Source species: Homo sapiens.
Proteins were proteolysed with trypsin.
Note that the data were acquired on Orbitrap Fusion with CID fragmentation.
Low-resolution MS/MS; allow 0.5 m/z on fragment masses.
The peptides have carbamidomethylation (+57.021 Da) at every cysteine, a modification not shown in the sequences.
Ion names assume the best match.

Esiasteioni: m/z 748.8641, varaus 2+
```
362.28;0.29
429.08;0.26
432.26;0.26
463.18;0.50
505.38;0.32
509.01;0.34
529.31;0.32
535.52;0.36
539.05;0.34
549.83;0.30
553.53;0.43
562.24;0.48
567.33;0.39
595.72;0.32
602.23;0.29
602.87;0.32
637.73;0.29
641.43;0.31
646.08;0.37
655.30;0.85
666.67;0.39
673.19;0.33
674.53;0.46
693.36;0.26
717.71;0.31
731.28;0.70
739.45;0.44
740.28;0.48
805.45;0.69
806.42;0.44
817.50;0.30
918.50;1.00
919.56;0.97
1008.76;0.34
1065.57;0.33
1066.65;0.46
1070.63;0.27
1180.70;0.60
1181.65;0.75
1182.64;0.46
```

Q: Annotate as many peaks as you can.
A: y3 at 362.28; y4 at 463.18; y5 at 562.24; y7 at 805.45; y8 at 918.50; y9 at 1065.57; y10 at 1180.70; b4 at 432.26; parent-H2O++ at 740.28; y7 M+1 at 806.42

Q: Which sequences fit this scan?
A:
1) STQDFLDQVTSQK - 99%

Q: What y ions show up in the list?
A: y3, y4, y5, y7, y8, y9 and y10.